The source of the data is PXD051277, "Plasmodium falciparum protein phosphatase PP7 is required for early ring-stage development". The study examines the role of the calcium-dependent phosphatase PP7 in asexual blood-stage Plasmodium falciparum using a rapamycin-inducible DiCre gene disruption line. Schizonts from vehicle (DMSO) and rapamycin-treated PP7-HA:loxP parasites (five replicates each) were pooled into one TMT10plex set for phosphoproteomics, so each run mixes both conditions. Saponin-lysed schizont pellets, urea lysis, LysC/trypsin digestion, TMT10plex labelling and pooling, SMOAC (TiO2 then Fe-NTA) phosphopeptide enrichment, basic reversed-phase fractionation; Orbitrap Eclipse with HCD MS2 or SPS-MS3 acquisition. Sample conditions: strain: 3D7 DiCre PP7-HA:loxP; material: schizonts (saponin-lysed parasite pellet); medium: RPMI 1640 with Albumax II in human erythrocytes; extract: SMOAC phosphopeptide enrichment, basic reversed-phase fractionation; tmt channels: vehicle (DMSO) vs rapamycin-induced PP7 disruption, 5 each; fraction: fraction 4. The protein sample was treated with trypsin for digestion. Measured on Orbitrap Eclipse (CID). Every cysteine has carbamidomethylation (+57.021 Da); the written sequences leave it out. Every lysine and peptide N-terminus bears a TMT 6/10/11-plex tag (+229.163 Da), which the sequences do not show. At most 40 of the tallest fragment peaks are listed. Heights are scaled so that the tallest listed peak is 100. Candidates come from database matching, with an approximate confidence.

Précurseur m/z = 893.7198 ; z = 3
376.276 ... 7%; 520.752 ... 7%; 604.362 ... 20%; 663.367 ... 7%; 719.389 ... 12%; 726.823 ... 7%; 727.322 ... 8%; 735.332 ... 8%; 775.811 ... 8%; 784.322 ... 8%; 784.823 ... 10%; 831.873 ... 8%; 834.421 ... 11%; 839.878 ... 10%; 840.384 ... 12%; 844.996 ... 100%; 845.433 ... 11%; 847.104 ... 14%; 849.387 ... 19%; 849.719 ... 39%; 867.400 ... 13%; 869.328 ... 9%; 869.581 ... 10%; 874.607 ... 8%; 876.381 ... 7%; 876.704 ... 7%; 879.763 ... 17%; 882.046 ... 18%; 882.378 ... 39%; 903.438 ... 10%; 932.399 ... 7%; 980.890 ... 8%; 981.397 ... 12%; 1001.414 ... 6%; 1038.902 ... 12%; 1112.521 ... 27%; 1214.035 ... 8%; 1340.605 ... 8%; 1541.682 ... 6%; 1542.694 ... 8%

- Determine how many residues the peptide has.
  It contains 19 residues.

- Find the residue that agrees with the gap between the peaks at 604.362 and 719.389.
  The match is aspartate (D): gap 115.027, residue mass 115.027.

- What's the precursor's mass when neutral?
  Computed: 2678.138 Da. Method: (m/z − 1.00728) × 3.

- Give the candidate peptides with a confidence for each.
  YGNVGNYDNNSNHS(ph)DDNNK
Est. probability: 99%

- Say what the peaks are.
  376.276 (y1), 604.362 (y3), 719.389 (y4), 1001.414 (y6), 784.322 (y11 2+), 663.367 (b4), 1112.521 (b8), 1340.605 (b10), 1541.682 (b12), 839.878 (b13 2+), 980.890 (b15 2+), 903.438 (y6-H3PO4), 520.752 (y7-H3PO4 2+), 735.332 (y11-H3PO4 2+), 775.811 (y11-NH3 2+), 784.823 (y11 2+ M+1), 840.384 (b13 2+ M+1), 981.397 (b15 2+ M+1), 1542.694 (b12 M+1)

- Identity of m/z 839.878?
  mz=839.878; ion=b13 2+; description=the first 13 residues (YGNVGNYDNNSNH), charge 2+

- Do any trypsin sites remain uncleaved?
  No missed sites.

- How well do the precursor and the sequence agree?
  That is an error of -0.9 ppm, since the calculated m/z is 893.7206.

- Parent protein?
  Uncharacterized protein (PF3D7_0316200, O77393), residues 126 to 144.